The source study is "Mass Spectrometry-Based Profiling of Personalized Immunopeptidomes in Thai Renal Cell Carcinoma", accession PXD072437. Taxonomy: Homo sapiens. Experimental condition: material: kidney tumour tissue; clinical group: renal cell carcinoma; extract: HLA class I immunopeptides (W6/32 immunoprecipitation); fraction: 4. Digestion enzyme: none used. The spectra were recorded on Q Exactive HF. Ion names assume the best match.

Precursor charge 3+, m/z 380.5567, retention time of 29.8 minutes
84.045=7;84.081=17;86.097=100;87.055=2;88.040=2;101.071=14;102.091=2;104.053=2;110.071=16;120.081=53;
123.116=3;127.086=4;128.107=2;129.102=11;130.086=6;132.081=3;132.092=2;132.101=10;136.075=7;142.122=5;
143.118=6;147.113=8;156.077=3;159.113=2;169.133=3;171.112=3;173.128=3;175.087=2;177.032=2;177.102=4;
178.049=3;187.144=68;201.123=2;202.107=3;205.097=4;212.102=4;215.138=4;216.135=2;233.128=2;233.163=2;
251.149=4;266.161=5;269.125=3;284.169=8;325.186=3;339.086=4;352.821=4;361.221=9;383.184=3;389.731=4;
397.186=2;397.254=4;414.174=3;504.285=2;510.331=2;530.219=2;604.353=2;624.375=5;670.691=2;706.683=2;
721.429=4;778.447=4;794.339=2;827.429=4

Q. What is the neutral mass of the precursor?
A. 1138.648 Da = 3 × (m/z − 1.00728).

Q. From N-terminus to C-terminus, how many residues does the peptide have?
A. It has 10 residues.

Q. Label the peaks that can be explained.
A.
147.113 y1+
284.169 y2+
397.254 y3+
510.331 y4+
624.375 y5+
721.429 y6+
361.221 y6++
778.447 y7+
389.731 y7++
215.138 b2+
129.102 y1-H2O+
130.086 y1-NH3+
266.161 y2-H2O+
187.144 a2+
177.102 FG-CO internal
205.097 FG internal
212.102 PN internal
251.149 LH internal
269.125 GPN internal
325.186 PNL internal
84.081 imm K-NH3
86.097 imm L/I
87.055 imm N
110.071 imm H
120.081 imm F

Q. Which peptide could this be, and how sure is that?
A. TIFGPNLLHK
Confidence in the match: very high, 99%

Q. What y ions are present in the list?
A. y1, y2, y3, y4, y5, y6 and y7.

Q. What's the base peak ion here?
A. Assignment for m/z 86.097: imm L/I, i.e. the immonium ion of leucine or isoleucine.

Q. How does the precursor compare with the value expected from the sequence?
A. Computed m/z 380.5572, giving -1.4 ppm error.